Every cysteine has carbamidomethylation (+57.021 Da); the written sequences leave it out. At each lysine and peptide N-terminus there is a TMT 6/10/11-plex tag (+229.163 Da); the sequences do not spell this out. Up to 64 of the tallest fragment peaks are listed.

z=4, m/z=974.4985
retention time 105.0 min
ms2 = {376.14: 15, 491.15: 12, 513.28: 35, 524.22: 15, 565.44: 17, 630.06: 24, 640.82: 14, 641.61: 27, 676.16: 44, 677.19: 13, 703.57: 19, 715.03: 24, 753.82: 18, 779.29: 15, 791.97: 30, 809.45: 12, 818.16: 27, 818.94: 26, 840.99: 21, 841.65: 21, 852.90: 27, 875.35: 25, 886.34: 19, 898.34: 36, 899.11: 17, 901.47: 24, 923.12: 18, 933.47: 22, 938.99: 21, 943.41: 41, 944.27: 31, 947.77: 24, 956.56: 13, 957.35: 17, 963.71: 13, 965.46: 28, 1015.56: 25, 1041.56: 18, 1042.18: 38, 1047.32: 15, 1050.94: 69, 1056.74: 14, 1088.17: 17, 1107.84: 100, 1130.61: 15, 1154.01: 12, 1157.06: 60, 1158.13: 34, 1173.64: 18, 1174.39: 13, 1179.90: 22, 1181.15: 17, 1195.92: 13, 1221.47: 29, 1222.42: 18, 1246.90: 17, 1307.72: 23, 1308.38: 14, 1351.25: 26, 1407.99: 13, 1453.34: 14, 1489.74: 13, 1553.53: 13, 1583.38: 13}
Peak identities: 376.14 is y1 +K; 513.28 is y2 +H; 676.16 is y3 +Y; 1047.32 is y6 +EEI; 641.61 is y8²⁺ +SF; 791.97 is y11²⁺ +EGD; 841.65 is y12²⁺ +V; 933.47 is y14²⁺ +AI; 1130.61 is y17²⁺ +CFS; 565.44 is b6²⁺; 630.06 is b7²⁺ +E; 703.57 is b8²⁺ +F; 1015.56 is b13²⁺; 1107.84 is b15²⁺ +AI; 1157.06 is b16²⁺ +V; 1307.72 is b19²⁺ +EGD; 1351.25 is b20²⁺ +S; 901.47 is y5-NH3; 898.34 is y13²⁺ or b11²⁺; 1042.18 is b14-H2O²⁺ or y16-NH3²⁺; 1050.94 is y16²⁺ or b14²⁺; 677.19 is y3+i
Interpretation: ATKLEQEFTECFSAIVEGDSFEEIYHK (confident, 99%)
Formula: C167[13C]12H271N36[15N]3O55S
Bond coverage: 13 of 26
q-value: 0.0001
Protein: Disks large homolog 4 (Dlg4, Q62108)
Protein's organism: Mus musculus
Order not shown by the fragments: A1-Q6, T9-E10, C11-S13, A14-I15, E17-D19, E22-I24

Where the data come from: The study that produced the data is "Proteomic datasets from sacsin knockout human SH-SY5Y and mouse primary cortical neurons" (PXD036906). Taxonomy: Mus musculus. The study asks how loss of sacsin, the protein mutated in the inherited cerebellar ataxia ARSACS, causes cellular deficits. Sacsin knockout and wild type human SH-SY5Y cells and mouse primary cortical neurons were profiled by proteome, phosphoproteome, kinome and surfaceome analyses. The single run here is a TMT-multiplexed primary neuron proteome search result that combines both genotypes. Protein digestion was performed with trypsin. Peptides were fragmented with CID. Fragment tolerance: 0.5 m/z.